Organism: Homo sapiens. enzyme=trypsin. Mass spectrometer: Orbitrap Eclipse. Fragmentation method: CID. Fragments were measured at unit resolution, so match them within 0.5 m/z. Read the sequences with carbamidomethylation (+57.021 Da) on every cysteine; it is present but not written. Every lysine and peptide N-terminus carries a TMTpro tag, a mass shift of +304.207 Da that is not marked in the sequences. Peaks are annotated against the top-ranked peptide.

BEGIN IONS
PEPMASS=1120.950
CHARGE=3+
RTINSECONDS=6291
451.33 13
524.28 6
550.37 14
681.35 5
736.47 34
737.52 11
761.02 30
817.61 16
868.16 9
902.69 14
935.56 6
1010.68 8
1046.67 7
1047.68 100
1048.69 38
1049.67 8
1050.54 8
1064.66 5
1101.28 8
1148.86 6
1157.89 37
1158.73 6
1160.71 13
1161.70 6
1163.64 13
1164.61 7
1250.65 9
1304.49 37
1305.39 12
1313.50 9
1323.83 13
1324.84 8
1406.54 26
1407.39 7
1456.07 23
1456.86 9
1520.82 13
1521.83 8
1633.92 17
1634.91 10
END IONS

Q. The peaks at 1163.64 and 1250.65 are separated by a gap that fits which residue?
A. Measured gap 87.01 versus residue mass 87.03: a match to serine (S).

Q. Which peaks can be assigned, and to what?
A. [(451.33, "y1+"), (550.37, "y2+"), (736.47, "y3+"), (1047.68, "y6+"), (524.28, "y6++"), (1160.71, "y7+"), (1323.83, "y8+"), (935.56, "b5+"), (1163.64, "b7+"), (1250.65, "b8+"), (1520.82, "b11+"), (761.02, "b11++"), (1633.92, "b12+"), (817.61, "b12++"), (868.16, "b13++"), (1101.28, "b17++"), (1157.89, "b18++"), (1313.50, "b21++"), (1406.54, "b22++"), (902.69, "b14-H2O++"), (1010.68, "b16-H2O++"), (1148.86, "b18-H2O++"), (1304.49, "b21-H2O++"), (1456.07, "b23++ or y23-H2O++"), (737.52, "y3+ iso1"), (1048.69, "y6+ iso1"), (1161.70, "y7+ iso1"), (1164.61, "b7+ iso1"), (1324.84, "y8+ iso1"), (1634.91, "b12+ iso1")]

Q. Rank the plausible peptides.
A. QINQFDLSGNVITSSEYLPTLWVK, 0.99

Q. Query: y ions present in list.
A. y1, y2, y3, y6, y7 and y8.

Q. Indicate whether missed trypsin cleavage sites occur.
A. Missed cleavages: none.

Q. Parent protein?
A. BOS complex subunit NOMO1 (NOMO1, Q15155), residues 1053 to 1076; number of other genes with the same peptide: 2.

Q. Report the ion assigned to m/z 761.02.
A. m/z 761.02 is due to b11++, that is, the first 11 residues (QINQFDLSGNV), charge 2+.